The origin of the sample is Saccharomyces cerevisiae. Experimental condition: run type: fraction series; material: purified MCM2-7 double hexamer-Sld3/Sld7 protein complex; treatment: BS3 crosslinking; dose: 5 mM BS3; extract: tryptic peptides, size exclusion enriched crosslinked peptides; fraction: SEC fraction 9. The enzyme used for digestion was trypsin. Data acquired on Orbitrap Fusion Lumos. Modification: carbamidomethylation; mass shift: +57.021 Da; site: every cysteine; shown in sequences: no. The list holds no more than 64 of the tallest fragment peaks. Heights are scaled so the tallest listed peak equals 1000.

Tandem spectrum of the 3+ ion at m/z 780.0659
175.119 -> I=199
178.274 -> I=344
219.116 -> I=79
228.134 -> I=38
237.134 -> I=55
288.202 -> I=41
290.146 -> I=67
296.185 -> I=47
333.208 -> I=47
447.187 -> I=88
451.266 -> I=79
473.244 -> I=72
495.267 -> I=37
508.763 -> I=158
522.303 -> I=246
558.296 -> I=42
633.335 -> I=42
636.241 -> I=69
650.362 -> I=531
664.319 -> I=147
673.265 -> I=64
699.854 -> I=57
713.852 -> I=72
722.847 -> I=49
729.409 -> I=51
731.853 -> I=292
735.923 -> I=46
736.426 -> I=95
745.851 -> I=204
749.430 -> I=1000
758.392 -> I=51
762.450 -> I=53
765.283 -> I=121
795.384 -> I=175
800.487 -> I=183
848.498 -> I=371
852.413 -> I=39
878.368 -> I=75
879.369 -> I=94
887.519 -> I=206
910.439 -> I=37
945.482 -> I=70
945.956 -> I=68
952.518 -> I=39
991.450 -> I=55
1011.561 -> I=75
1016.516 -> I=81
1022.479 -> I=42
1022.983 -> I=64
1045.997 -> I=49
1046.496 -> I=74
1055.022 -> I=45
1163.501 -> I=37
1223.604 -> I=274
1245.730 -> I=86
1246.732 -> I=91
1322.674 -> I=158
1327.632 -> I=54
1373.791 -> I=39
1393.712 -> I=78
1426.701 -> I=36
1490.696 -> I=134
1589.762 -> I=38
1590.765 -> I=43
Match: TKRPVM[Oxidation]SEAVN[Ammonia-loss]DYVVQAYIR
Confidence: 0.70
Could also be: something else, probability 0.30
Neutral mass: 2337.176 Da
Peak assignments: 175.119 y1 | 228.134 internal VQ | 288.202 y2 | 451.266 y3 | 473.244 b8++ | 508.763 b9++ | 522.303 y4 | 558.296 b10++ | 633.335 y5-NH3 | 650.362 y5 | 664.319 b12++ | 729.409 b6 | 745.851 b13++ | 749.430 y6 | 795.384 b14++ | 848.498 y7 | 945.482 b8 | 952.518 b9-CH4SO | 1011.561 y8 | 1016.516 b9 | 1055.022 y18++ | 1223.604 y10 | 1322.674 y11 | 1327.632 b12 | 1393.712 y12 | 1426.701 b13-CH4SO | 1490.696 b13 | 1589.762 b14 | 1590.765 b14 isotope